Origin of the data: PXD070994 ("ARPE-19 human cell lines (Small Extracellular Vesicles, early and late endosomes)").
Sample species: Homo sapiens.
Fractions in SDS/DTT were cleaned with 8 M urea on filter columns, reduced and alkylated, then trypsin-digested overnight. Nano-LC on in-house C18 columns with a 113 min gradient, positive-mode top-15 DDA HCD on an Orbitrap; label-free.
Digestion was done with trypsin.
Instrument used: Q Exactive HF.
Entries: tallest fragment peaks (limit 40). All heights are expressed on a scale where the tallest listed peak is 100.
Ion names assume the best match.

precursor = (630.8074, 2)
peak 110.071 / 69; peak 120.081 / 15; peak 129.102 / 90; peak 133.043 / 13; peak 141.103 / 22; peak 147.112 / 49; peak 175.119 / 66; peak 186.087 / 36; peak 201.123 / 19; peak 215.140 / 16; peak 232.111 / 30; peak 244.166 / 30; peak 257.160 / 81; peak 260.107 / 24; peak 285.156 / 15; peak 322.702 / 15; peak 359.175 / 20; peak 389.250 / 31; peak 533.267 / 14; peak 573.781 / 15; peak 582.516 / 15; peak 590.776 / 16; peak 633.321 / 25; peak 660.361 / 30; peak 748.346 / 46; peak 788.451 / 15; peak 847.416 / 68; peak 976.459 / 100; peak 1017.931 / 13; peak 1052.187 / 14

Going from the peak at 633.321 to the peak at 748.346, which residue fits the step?
The separation is 115.025, consistent with aspartate (D) at residue mass 115.027.

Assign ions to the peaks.
175.119 y1 +R, 389.250 y3 +TI, 633.321 y5 +ED, 748.346 y6 +D, 847.416 y7 +V, 976.459 y8 +E, 186.087 b3 +AGG, 285.156 b4 +V, 257.160 a4

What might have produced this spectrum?
AGGVEVDEDTIR - 0.99

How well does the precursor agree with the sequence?
Against the calculated m/z of 630.8070, the error is +0.7 ppm.

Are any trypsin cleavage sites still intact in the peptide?
None.

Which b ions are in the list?
b3 and b4.

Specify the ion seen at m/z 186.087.
You are looking at b3 at m/z 186.087, which corresponds to the first 3 residues (AGG), charge 1+.